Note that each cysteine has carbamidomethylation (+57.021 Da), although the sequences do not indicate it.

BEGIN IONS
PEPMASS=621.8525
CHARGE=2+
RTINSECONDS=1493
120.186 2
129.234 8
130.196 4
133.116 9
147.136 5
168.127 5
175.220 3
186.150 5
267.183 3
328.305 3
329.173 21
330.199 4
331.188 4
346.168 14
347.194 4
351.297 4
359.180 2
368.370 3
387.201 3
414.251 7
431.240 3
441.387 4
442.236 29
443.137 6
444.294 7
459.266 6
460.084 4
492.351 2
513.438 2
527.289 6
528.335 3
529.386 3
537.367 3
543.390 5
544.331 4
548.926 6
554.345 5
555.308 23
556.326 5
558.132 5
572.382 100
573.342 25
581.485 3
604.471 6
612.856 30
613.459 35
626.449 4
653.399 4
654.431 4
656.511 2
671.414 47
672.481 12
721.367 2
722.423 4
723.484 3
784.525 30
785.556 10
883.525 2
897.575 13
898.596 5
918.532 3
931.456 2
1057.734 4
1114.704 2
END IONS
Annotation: y6 = 671.414, y8 = 897.575, y5-18 = 554.345, y6-18 = 653.399, precursor-18^2+ = 612.856
Candidate: QGCLLVPARTK (60%)
Precursor neutral mass: 1241.690 Da

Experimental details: Experimental condition: run type: standard. Fragmented by HCD. Source: synthetic peptides.